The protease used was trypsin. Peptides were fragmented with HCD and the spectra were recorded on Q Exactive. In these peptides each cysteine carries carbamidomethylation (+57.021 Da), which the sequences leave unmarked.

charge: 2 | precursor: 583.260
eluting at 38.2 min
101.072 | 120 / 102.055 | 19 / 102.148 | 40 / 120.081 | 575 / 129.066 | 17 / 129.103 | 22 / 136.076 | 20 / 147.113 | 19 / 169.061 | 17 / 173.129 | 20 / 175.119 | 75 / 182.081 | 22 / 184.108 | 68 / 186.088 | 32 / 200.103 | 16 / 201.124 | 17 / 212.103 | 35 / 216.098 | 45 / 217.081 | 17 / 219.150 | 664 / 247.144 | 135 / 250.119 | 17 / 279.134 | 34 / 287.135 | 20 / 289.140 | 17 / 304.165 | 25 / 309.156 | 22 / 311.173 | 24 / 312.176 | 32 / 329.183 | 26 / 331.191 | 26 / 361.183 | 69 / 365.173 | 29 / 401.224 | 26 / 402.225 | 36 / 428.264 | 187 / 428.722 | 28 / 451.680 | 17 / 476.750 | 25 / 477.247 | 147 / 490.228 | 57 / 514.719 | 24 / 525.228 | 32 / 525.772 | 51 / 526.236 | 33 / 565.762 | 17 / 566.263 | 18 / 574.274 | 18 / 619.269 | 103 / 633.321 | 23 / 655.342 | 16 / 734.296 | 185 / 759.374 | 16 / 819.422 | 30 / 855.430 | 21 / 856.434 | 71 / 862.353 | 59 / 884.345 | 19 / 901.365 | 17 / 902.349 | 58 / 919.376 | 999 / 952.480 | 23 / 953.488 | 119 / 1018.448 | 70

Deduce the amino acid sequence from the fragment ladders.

Precursor (2+) at m/z 583.260: neutral mass 1164.505 Da.

The y ions, taken from the C-terminus, build up from water plus a proton (19.018):
y1 175.119: +156.101 = R
y 361.183: +186.064 = a gap (could be W, or A + D, or E + G, in either order)
y 490.228: +129.045 = E
y 619.269: +129.041 = E
y 734.296: +115.027 = D
y 919.376: +185.080 = a gap (could be A + N, or G + Q, in either order)
y 1018.448: +99.072 = V
MH+ exceeds the last y ion by 147.06, corresponding to F

In the b series, reading runs from the N-terminus and begins at a proton (1.007):
b2 247.144: +246.137 = a gap (could be F + V, in either order)
b3 304.165: +57.021 = G
b 862.353: +558.188 = a gap, left open
Beyond the last b ion, up to the whole peptide (MH+, less water): 285.15 = a gap (could be E + R, or V + W, in either order)

Across the two ladders, b 304.165 to the complement of y 734.296: 128.06 = Q
Across the two ladders, b 862.353 to the complement of y 361.183: 57.02 = G
Across the two ladders, b 862.353 to the complement of y 175.119: 129.05 = E

The peptide FVGQDEEGER is the match, with a theoretical mass of 1164.505 Da.

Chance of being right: 99%
Fragment matches: 175.119 y1; 361.183 y3; 490.228 y4; 619.269 y5; 734.296 y6; 919.376 y8; 1018.448 y9; 247.144 b2; 304.165 b3; 862.353 b8; 287.135 y2-NH3; 901.365 y8-H2O; 902.349 y8-NH3; 451.680 y8-NH3(2+); 219.150 a2; 186.088 internal GQ; 101.072 immonium Q; 102.055 immonium E; 120.081 immonium F
Likely co-fragmented peptide: NPPPNTDPGVR, 2+, precursor 582.29. Ions: 212.103 b2; 309.156 b3; 428.264 y4; 855.430 y8; 952.480 y9